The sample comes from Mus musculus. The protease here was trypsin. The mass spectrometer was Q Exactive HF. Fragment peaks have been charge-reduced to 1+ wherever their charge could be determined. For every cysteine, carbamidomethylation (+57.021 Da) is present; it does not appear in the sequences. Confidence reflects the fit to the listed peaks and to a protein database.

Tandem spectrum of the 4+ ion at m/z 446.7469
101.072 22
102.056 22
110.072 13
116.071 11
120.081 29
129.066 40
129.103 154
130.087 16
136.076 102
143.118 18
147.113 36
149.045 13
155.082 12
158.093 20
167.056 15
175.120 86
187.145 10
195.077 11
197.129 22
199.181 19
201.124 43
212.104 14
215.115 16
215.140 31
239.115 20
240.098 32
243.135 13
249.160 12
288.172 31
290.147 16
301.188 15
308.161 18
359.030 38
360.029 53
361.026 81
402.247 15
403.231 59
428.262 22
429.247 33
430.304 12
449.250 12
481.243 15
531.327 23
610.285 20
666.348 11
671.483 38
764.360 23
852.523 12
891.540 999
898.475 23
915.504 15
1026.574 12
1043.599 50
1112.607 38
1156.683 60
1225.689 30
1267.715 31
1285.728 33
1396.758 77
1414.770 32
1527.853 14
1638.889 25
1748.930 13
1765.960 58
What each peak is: y1+ +R at 175.120; y2+ +D at 290.147; y3+ +L at 403.231; y4+ +K at 531.327; y7+ +QQQ at 915.504; y8+ +K at 1043.599; y9+ +L at 1156.683; y10+ +E at 1285.728; y10+++ at 429.247; y11+ +E at 1414.770; y12+ +L at 1527.853; y1-NH3+ at 158.093; y7-NH3+ at 898.475; y7-H2O++ at 449.250; y8-NH3+ at 1026.574; y10-H2O+ at 1267.715; y11-H2O+ at 1396.758; y13-NH3+ at 1638.889; b2-H2O+ at 239.115; b2-NH3+ at 240.098; b4-H2O+ at 481.243; b5-H2O+ at 610.285; a1+ at 101.072; E immonium at 102.056
Proposed sequence: QQLEELKQQQKLDR
Assignment confidence: 0.99
Modifications: none
Precursor error: -0.2 ppm
Share of listed intensity explained: 26%
Bond coverage: 10 of 13
Protein match: Guanine nucleotide-binding protein-like 3 (Gnl3, Q8CI11)
Position in protein: 69-82